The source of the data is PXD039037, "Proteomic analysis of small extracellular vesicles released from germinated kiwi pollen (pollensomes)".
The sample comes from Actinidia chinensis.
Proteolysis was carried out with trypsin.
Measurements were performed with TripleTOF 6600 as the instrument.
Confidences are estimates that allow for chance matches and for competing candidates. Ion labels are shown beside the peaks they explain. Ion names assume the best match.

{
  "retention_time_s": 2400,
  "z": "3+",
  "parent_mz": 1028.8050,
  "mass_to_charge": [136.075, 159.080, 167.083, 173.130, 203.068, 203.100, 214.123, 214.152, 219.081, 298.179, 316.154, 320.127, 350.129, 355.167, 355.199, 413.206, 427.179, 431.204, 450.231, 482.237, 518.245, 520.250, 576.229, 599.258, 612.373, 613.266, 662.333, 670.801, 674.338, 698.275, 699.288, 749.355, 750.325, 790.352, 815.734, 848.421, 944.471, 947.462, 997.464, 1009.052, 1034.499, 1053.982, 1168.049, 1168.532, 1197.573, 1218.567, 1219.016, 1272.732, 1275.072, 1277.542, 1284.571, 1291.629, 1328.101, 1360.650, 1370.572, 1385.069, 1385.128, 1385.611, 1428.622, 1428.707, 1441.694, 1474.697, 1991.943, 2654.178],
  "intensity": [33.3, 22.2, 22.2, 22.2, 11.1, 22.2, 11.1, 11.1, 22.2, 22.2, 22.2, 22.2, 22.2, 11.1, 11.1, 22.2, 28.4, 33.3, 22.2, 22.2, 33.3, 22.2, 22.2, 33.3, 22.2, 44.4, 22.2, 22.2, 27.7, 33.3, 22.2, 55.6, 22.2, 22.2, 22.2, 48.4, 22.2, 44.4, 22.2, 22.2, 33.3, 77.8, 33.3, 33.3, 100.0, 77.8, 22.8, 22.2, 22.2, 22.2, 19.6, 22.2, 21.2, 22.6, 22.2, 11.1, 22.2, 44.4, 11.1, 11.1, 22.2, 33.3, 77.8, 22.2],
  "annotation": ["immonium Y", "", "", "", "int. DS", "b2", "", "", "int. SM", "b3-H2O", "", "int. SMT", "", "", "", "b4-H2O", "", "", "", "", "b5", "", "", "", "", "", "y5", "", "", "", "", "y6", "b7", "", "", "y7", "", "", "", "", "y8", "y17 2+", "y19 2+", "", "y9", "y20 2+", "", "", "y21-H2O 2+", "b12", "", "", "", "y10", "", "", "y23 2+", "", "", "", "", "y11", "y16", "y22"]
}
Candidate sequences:
- TTLDSMTDIDPSVYANYYWVSSQYHK 0.99
Chemical formula: C139H198N32O46S; Monoisotopic mass: 3083.3859 Da; Mass error: +2.4 ppm; Bonds covered: 16 of 25; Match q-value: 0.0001; Protein's organism: Actinidia chinensis